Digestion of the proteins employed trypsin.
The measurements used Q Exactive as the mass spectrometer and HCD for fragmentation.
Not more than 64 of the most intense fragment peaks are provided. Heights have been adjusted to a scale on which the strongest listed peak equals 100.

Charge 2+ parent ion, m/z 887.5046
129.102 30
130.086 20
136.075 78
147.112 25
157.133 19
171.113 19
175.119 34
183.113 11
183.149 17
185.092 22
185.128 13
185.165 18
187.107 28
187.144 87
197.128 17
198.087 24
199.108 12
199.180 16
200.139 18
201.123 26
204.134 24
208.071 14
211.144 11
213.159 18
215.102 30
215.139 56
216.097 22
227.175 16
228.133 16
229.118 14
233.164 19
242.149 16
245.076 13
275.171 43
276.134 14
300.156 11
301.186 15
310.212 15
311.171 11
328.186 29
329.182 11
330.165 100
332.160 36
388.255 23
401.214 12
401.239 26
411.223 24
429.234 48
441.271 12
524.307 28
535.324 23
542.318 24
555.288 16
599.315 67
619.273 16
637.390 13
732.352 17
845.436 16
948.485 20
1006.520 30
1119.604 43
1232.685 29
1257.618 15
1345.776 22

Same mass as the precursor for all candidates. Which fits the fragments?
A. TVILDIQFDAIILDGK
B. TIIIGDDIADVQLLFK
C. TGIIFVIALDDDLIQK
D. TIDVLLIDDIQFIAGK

Answer: D
Ion matches (b and y): 6 for A, 2 for B, 3 for C and 13 for D.

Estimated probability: 0.99
Interpreted peaks: 129.102 [y1-H2O] | 130.086 [y1-NH3] | 147.112 [y1] | 157.133 [internal IA-CO] | 185.128 [internal IA] | 185.165 [internal VL-CO] | 187.107 [y2-NH3] | 187.144 [a2] | 197.128 [b2-H2O] | 199.180 [internal LL-CO] | 201.123 [internal ID-CO] | 204.134 [y2] | 213.159 [internal VL] | 215.102 [internal DV] | 215.139 [b2] | 227.175 [internal LL] | 229.118 [internal ID] | 242.149 [internal IQ] | 275.171 [y3] | 276.134 [internal QF] | 328.186 [internal IDV] | 330.165 [b3] | 388.255 [y4] | 401.239 [a4] | 411.223 [b4-H2O] | 429.234 [b4] | 441.271 [internal IDVL] | 524.307 [b5-H2O] | 535.324 [y5] | 542.318 [b5] | 637.390 [b6-H2O] | 1006.520 [y9] | 1119.604 [y10] | 1232.685 [y11] | 1345.776 [y12]